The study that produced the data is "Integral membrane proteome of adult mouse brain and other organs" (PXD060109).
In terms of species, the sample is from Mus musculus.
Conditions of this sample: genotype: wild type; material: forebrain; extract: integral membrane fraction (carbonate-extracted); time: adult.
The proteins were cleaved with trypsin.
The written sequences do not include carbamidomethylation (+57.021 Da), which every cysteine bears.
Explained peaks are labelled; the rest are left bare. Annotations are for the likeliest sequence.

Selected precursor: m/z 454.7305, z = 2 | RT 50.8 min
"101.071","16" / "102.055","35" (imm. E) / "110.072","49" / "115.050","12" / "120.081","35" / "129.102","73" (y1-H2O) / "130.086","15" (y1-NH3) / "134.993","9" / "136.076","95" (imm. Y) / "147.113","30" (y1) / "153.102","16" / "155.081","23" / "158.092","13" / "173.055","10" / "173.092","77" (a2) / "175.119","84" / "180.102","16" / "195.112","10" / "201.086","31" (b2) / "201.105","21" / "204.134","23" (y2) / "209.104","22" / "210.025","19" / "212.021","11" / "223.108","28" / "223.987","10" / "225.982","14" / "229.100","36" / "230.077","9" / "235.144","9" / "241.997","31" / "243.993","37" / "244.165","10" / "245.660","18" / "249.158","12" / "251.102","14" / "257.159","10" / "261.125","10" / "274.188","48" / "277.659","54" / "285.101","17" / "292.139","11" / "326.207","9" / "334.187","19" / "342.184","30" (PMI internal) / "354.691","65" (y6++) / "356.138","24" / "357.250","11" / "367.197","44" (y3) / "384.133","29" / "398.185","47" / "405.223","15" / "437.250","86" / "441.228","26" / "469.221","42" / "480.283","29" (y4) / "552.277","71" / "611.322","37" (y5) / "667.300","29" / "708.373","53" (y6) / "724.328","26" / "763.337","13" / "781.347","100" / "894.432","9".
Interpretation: AEPMIYGK
Conf.: almost certain
Other contenders: -
Elemental formula: C41H65N9O12S
Monoisotopic mass: 907.4473 Da
Matched intensity: 33%
Bond coverage: 6 of 7
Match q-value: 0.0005
Protein: G protein-regulated inducer of neurite outgrowth 1 (Gprin1, Q3UNH4)
Residues: 138-145
Order not fixed by the main ion series: A1-E2
Looks chimeric with: LM[+15.9949]HAIGGDDYVR (3+), giving 175.119 y1; 261.125 b2; 274.188 y2; 398.185 b3; 437.250 y3; 469.221 b4; 552.277 y4; 667.300 y5; 724.328 y6; 781.347 y7; 894.432 y8